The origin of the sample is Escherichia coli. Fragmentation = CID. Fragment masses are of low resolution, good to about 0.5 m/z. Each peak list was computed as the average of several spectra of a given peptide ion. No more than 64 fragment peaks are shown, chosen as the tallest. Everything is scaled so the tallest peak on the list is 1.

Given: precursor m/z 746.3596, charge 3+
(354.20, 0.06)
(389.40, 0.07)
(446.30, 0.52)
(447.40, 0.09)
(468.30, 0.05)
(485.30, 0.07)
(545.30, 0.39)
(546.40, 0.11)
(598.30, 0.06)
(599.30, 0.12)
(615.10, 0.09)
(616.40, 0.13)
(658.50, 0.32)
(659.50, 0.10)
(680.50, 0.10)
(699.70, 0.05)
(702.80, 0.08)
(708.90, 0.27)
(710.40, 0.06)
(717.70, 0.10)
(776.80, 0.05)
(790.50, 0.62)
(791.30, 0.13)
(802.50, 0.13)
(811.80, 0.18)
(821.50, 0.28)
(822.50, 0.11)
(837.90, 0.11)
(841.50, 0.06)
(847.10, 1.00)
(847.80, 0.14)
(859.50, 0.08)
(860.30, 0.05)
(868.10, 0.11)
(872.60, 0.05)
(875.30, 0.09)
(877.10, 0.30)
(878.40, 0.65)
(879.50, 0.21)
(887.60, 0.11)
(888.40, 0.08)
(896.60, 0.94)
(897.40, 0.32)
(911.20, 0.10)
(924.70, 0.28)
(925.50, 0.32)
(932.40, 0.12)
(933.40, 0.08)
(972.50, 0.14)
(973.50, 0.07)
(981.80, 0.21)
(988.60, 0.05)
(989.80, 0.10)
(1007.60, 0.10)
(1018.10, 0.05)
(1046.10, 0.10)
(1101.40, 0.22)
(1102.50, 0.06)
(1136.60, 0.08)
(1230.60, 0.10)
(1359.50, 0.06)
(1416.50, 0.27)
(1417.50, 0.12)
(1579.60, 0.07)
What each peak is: 847.10 b15^2, 896.60 b16^2, 878.40 y8, 790.50 b14^2, 446.30 y4, 545.30 y5, 658.50 y6, 877.10 y15^2, 821.50 y7, 924.70 y16-H2O^2 or b17^2, 708.90 b13^2, 1416.50 b13, 1101.40 b10, 981.80 b18^2, 879.50 y8 iso1, 811.80 y14^2, 972.50 b9, 802.50 y14-H2O^2, 599.30 b6-NH3, 1417.50 b13 iso1, 837.90 b15-H2O^2, 546.40 y5 iso1, 822.50 y7 iso1, 887.60 b16-H2O^2, 868.10 y15-H2O^2, 1230.60 b11, 680.50 b12^2, 1007.60 y9, 659.50 y6 iso1, 447.40 y4 iso1, 1136.60 y10, 859.50 b8, 973.50 b9 iso1, 389.40 y3, 485.30 b5, 1579.60 b14, 1102.50 b10 iso1, 1359.50 b12, 598.30 b6-H2O, 841.50 b8-H2O, 354.20 b4-H2O, 468.30 b5-NH3
Peptide matches:
#1 EGNALMQDLEEEGYLVGLEK (prob. 99%)
PTMs: none; Formula: C96H153N23O36S; Theoretical neutral mass: 2236.0569 Da; Explained intensity: 79%; Cleavages seen: 13 of 19; Protein: Probable protein adenylyltransferase Fic (fic, P20605); Residues whose order the peaks leave open: E1-L5, Q7-D8, E19-K20